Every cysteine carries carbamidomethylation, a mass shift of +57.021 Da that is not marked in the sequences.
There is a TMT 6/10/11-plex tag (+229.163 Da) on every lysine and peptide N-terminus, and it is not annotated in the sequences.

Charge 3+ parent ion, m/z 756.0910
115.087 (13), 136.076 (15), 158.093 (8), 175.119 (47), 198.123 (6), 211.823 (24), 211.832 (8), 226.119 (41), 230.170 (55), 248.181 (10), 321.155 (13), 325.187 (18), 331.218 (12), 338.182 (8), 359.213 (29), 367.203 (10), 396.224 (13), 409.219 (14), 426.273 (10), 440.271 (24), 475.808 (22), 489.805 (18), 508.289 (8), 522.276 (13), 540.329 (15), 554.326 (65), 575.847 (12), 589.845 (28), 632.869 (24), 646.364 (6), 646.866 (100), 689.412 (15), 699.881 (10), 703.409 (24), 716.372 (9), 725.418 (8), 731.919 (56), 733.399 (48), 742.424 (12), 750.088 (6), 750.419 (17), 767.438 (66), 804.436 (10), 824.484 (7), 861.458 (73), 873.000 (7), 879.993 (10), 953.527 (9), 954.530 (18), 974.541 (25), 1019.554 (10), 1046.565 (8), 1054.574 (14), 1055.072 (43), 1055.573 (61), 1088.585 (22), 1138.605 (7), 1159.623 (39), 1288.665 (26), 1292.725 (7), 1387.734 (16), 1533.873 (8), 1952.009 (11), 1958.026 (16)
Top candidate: EYKVEANIGAPQVAYR
Probability: 99%
Modifications: only the fixed ones
Monoisotopic mass: 2265.2523 Da
Error: -0.5 ppm
Intensity explained: 73%
Cleavages seen: 14 of 15
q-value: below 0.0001
Protein: Elongation factor G (fusA, Q31PV4)
Position in protein: 468-483
Stretches of unproven order: P11-Q12
Peak annotations: y1 175.119, y2 338.182, y3 409.219, y4 508.289, y6 733.399, y6²⁺ 367.203, y7 804.436, y8 861.458, y9 974.541, y10 1088.585, y11 1159.623, y12 1288.665, y13 1387.734, y14²⁺ 873.000, y15²⁺ 954.530, b1 359.213, b2 522.276, b3²⁺ 440.271, b4²⁺ 489.805, b5²⁺ 554.326, b6²⁺ 589.845, b7 1292.725, b7²⁺ 646.866, b8²⁺ 703.409, b9²⁺ 731.919, b10 1533.873, b10²⁺ 767.438, b12²⁺ 879.993, y1-NH3 158.093, y2-NH3 321.155, y6-NH3 716.372, a1 331.218, p-H2O³⁺ 750.088, p-NH3³⁺ 750.419, int. PQ-CO 198.123, int. PQ 226.119, int. PQV 325.187, int. APQV 396.224, immonium Y 136.076, tag ion 230.170

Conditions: The sample was obtained from Synechococcus elongatus PCC 7942 = FACHB-805. Enzyme used for proteolysis: trypsin.